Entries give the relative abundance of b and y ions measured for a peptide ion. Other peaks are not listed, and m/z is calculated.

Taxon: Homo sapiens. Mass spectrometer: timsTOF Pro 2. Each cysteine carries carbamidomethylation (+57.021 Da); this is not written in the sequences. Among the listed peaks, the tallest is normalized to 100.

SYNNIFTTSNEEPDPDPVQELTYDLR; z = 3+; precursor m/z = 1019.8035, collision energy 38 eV
add_peak(403.230, 24) <y3> | add_peak(479.188, 60) <b4> | add_peak(519.267, 44) <y8 2+> | add_peak(566.293, 40) <y4> | add_peak(592.273, 73) <b5> | add_peak(617.327, 100) <y10 2+> | add_peak(667.341, 69) <y5> | add_peak(674.841, 64) <y11 2+> |
add_peak(723.367, 56) <y12 2+> | add_peak(739.341, 17) <b6> | add_peak(780.425, 63) <y6> | add_peak(780.881, 32) <y13 2+> | add_peak(829.407, 23) <y14 2+> | add_peak(840.389, 19) <b7> | add_peak(893.928, 41) <y15 2+> | add_peak(909.468, 22) <y7> |
add_peak(941.436, 23) <b8> | add_peak(1015.471, 47) <y17 2+> | add_peak(1028.468, 43) <b9> | add_peak(1037.526, 5) <y8> | add_peak(1058.987, 50) <y18 2+> | add_peak(1109.511, 29) <y19 2+> | add_peak(1160.035, 43) <y20 2+> | add_peak(1233.569, 39) <y21 2+> |
add_peak(1233.647, 7) <y10> | add_peak(1271.554, 23) <b11> | add_peak(1347.132, 37) <y23 2+> | add_peak(1400.596, 22) <b12> | add_peak(1560.754, 38) <y13> | add_peak(1612.676, 16) <b14>

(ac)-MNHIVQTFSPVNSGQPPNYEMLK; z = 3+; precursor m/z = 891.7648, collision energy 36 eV
add_peak(425.160, 38) <b3> | add_peak(433.713, 82) <b7 2+> | add_peak(447.723, 60) <y7 2+> | add_peak(496.250, 100) <y8 2+> | add_peak(538.244, 47) <b4> | add_peak(550.763, 86) <b9 2+> | add_peak(560.279, 4) <y9 2+> | add_peak(599.290, 98) <b10 2+> |
add_peak(637.313, 61) <b5> | add_peak(689.327, 63) <y12 2+> | add_peak(749.361, 58) <b13 2+> | add_peak(765.371, 61) <b6> | add_peak(777.872, 60) <b14 2+> | add_peak(787.388, 46) <y14 2+> | add_peak(797.386, 9) <y6> | add_peak(830.904, 62) <y15 2+> |
add_peak(866.419, 48) <b7> | add_peak(894.439, 88) <y7> | add_peak(938.954, 90) <b17 2+> | add_peak(991.492, 71) <y8> | add_peak(1013.487, 40) <b8> | add_peak(1100.519, 65) <b9> | add_peak(1176.572, 4) <y10> | add_peak(1263.604, 11) <y11> |
add_peak(1377.647, 28) <y12> | add_peak(1410.683, 29) <b12> | add_peak(1476.715, 24) <y13> | add_peak(1682.796, 37) <b15>

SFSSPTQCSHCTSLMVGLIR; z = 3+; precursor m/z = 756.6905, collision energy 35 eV
add_peak(401.287, 34) <y3> | add_peak(458.309, 49) <y4> | add_peak(557.377, 73) <y5> | add_peak(735.331, 43) <b7> | add_peak(801.502, 12) <y7> | add_peak(831.400, 54) <y14 2+> | add_peak(881.924, 81) <y15 2+> | add_peak(905.881, 16) <b16 2+> |
add_peak(930.450, 100) <y16 2+> | add_peak(973.966, 42) <y17 2+> | add_peak(989.581, 49) <y9> | add_peak(1017.482, 59) <y18 2+> | add_peak(1286.671, 37) <y11> | add_peak(1373.703, 25) <y12>

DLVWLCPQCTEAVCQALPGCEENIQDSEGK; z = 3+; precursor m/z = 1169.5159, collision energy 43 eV
add_peak(420.209, 58) <y4> | add_peak(514.266, 49) <b4> | add_peak(535.236, 29) <y5> | add_peak(627.350, 21) <b5> | add_peak(731.809, 100) <y13 2+> | add_peak(776.378, 60) <y7> | add_peak(787.381, 71) <b6> | add_peak(967.915, 58) <y17 2+> |
add_peak(1012.492, 78) <b8> | add_peak(1017.449, 58) <y18 2+> | add_peak(1148.507, 82) <y10> | add_peak(1168.012, 34) <y21 2+> | add_peak(1172.523, 77) <b9> | add_peak(1462.611, 63) <y13>

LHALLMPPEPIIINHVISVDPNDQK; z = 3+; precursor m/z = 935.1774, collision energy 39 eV
add_peak(251.150, 35) <b2> | add_peak(322.187, 58) <b3> | add_peak(435.271, 47) <b4> | add_peak(548.355, 84) <b5> | add_peak(601.294, 63) <y5> | add_peak(663.386, 14) <b12 2+> | add_peak(679.396, 93) <b6> | add_peak(716.321, 21) <y6> |
add_peak(739.884, 37) <y13 2+> | add_peak(776.449, 36) <b7> | add_peak(815.389, 41) <y7> | add_peak(901.494, 53) <y16 2+> | add_peak(902.421, 40) <y8> | add_peak(951.555, 29) <b17 2+> | add_peak(1014.542, 48) <y18 2+> | add_peak(1015.505, 26) <y9> |
add_peak(1063.068, 80) <y19 2+> | add_peak(1114.574, 16) <y10> | add_peak(1128.588, 100) <y20 2+> | add_peak(1185.130, 38) <y21 2+> | add_peak(1241.672, 34) <y22 2+> | add_peak(1277.191, 43) <y23 2+>

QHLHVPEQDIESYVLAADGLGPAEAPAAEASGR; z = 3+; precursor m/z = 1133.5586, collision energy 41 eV
add_peak(542.762, 100) <b9 2+> | add_peak(758.379, 34) <y8> | add_peak(894.949, 93) <b15 2+> | add_peak(1029.496, 68) <y11> | add_peak(1108.553, 78) <b20 2+> | add_peak(1126.549, 28) <y12> | add_peak(1137.063, 68) <b21 2+> | add_peak(1321.148, 45) <b25 2+>

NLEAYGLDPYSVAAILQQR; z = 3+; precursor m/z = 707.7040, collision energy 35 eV
add_peak(303.178, 95) <y2> | add_peak(357.177, 48) <b3> | add_peak(428.214, 87) <b4> | add_peak(431.236, 79) <y3> | add_peak(544.320, 65) <y4> | add_peak(591.277, 100) <b5> | add_peak(657.404, 97) <y5> | add_peak(728.441, 63) <y6> |
add_peak(761.383, 54) <b7> | add_peak(799.478, 89) <y7> | add_peak(876.410, 37) <b8> | add_peak(898.547, 46) <y8> | add_peak(985.579, 71) <y9> | add_peak(1223.558, 58) <b11> | add_peak(1245.695, 22) <y11> | add_peak(1360.722, 36) <y12>

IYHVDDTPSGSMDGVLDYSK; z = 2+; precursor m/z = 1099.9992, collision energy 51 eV
add_peak(414.214, 100) <b3> | add_peak(513.282, 52) <b4> | add_peak(625.319, 75) <y5> | add_peak(628.309, 48) <b5> | add_peak(844.384, 29) <b7>

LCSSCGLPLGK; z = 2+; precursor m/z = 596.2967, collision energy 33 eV
add_peak(274.122, 88) <b2> | add_peak(317.218, 74) <y3> | add_peak(414.271, 100) <y4> | add_peak(527.355, 36) <y5> | add_peak(584.377, 77) <y6> | add_peak(665.238, 27) <b6> | add_peak(744.407, 21) <y7> | add_peak(778.322, 26) <b7> |
add_peak(831.439, 51) <y8> | add_peak(875.375, 18) <b8> | add_peak(918.471, 99) <y9> | add_peak(1078.502, 33) <y10>

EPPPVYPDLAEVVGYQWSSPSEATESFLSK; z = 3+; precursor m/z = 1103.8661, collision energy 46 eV
add_peak(581.329, 78) <y5> | add_peak(598.296, 100) <y11 2+> | add_peak(641.812, 76) <y12 2+> | add_peak(710.372, 30) <y6> | add_peak(778.367, 56) <y14 2+> | add_peak(780.393, 44) <b7> | add_peak(811.420, 80) <y7> | add_peak(842.397, 77) <y15 2+> |
add_peak(895.420, 59) <b8> | add_peak(952.439, 91) <y17 2+> | add_peak(1008.504, 36) <b9> | add_peak(1098.531, 29) <y10> | add_peak(1195.584, 14) <y11> | add_peak(1208.583, 27) <b11> | add_peak(1282.616, 65) <y12> | add_peak(1369.648, 7) <y13> |
add_peak(1555.728, 7) <y14>

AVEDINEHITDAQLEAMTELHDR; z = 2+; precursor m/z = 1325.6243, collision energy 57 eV
add_peak(427.205, 85) <y3> | add_peak(540.289, 35) <y4> | add_peak(770.379, 17) <y6> | add_peak(771.352, 100) <b7> | add_peak(908.411, 83) <b8> | add_peak(972.457, 93) <y8> | add_peak(1021.495, 55) <b9> | add_peak(1101.499, 44) <y9> |
add_peak(1122.543, 87) <b10> | add_peak(1214.583, 89) <y10> | add_peak(1308.607, 72) <b12>

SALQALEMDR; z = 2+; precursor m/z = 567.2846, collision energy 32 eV
add_peak(290.146, 15) <y2> | add_peak(400.219, 15) <b4> | add_peak(421.186, 17) <y3> | add_peak(471.256, 11) <b5> | add_peak(550.229, 71) <y4> | add_peak(584.340, 19) <b6> | add_peak(663.313, 59) <y5> | add_peak(713.383, 13) <b7> |
add_peak(734.350, 100) <y6> | add_peak(862.409, 41) <y7> | add_peak(959.450, 6) <b9> | add_peak(975.493, 12) <y8> | add_peak(1046.530, 16) <y9>